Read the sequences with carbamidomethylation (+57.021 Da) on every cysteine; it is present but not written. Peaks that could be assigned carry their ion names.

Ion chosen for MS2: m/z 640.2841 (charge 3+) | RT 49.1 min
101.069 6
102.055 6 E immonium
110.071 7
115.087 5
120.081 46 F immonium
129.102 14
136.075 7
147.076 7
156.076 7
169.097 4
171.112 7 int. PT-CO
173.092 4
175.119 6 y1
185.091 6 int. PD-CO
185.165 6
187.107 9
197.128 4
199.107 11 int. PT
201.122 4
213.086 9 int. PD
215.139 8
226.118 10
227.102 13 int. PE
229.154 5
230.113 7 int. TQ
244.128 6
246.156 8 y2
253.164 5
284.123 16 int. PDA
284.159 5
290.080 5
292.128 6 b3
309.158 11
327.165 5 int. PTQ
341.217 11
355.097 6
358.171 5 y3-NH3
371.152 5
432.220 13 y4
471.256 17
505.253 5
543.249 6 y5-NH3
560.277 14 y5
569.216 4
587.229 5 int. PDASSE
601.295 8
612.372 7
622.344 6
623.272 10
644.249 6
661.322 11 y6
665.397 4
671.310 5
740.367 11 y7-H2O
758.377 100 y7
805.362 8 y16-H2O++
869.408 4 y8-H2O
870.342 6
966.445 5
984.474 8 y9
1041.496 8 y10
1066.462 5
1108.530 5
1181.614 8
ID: SGFPDASSEGPEPTQGEAR (0.99)
Modifications: none; Chemical formula: C79H119N23O33; Theoretical neutral mass: 1917.8341 Da; Precursor mass error: -1.9 ppm; Bonds covered: 9 of 18; Residues whose order the peaks leave open: S1-F3, P4-E9, P11-E12, G16-E17

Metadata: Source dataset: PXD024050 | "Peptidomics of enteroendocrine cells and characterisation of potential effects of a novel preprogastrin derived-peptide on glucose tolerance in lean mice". Sampled organism(s): Mus musculus. Protease digestion: not performed. The mass spectrometer used for acquisition was Q Exactive.